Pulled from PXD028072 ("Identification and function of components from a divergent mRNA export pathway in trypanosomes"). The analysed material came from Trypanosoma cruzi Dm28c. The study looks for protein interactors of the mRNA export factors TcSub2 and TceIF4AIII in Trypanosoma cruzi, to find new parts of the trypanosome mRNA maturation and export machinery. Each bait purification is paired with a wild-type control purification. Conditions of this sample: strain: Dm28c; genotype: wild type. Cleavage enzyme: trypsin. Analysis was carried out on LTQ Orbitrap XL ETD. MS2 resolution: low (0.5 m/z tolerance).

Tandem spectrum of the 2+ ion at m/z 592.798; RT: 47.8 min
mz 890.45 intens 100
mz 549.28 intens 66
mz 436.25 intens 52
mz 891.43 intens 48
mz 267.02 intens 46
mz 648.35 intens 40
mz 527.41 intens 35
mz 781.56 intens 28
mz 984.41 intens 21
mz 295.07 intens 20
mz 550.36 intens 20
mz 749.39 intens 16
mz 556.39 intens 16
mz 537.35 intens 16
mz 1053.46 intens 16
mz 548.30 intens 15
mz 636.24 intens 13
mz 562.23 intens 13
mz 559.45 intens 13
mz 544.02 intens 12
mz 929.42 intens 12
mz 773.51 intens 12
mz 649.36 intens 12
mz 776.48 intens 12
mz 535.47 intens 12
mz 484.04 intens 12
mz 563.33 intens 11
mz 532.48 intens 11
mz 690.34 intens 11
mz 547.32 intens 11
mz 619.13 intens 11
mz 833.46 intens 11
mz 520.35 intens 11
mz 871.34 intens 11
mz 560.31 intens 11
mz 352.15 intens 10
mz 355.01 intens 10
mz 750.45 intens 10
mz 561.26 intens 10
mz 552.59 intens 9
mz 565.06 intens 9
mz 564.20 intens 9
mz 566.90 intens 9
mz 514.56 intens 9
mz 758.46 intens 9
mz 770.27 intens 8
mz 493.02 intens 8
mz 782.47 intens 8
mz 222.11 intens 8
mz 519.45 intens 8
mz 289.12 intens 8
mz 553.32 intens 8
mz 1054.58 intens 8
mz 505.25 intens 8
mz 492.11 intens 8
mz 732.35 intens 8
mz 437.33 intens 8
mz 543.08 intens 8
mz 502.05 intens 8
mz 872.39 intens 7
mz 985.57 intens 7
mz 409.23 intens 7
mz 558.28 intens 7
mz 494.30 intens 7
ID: MYGGQVLFNR 99%
Formula: C53H81N15O14S; Share of listed intensity explained: 57%; Backbone bonds with an ion: 8 of 9; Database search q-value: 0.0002; Neutral mass: 1183.581 Da; Residues the ladder does not order: N9-R10
Identified fragments: [(267.02, "a2"), (289.12, "y2"), (295.07, "b2"), (352.15, "b3"), (409.23, "b4"), (436.25, "y3"), (437.33, "y3 M+1"), (527.41, "y9++"), (549.28, "y4"), (550.36, "y4 M+1"), (619.13, "b6-NH3"), (636.24, "b6"), (648.35, "y5"), (649.36, "y5 M+1"), (732.35, "b7-NH3"), (749.39, "b7"), (750.45, "b7 M+1"), (776.48, "y6"), (833.46, "y7"), (890.45, "y8"), (891.43, "y8 M+1"), (1053.46, "y9"), (1054.58, "y9 M+1")]